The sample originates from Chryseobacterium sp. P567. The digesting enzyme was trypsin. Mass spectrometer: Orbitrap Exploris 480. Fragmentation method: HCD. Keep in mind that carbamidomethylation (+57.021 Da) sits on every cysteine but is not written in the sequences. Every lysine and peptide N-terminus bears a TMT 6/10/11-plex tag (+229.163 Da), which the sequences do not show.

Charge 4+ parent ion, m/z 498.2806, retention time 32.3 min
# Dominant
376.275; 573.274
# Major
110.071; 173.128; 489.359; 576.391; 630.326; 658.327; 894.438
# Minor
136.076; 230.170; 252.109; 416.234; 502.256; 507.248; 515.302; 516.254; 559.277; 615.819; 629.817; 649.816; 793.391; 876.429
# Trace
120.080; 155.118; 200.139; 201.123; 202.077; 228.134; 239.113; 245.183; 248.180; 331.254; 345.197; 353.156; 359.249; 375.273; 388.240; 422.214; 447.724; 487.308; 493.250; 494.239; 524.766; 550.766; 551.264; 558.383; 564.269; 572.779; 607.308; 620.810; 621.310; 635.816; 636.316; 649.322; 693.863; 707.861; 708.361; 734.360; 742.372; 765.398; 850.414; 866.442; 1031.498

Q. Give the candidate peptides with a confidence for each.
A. DAVDYTHNLGVSLK (confidence 99%)

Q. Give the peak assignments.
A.
Imm-H	110.07
Imm-Y	136.08
int SL-CO	173.13
int NL-CO	200.14
int SL	201.12
int NL	228.13
tag ion	230.17
int TH	239.11
y2(2+)	245.18
int HN	252.11
b1	345.20
int THN	353.16
y1-NH3	359.25
y1	376.28
a2	388.24
b2	416.23
int HNLG	422.21
a3	487.31
y2	489.36
b7-H2O(2+)	507.25
b3	515.30
b7(2+)	516.25
y3-H2O	558.38
b8-H2O(2+)	564.27
b8(2+)	573.27
y3	576.39
b9-H2O(2+)	620.81
b9-H2O(2+) iso1	621.31
b9(2+)	629.82
b4	630.33
b10-H2O(2+)	649.32
b10-NH3(2+)	649.82
b10(2+)	658.33
b11(2+)	707.86
b11(2+) iso1	708.36
b12-H2O(2+)	742.37
a5	765.40
b5	793.39
a6	866.44
b6-H2O	876.43
b6	894.44
b7	1031.50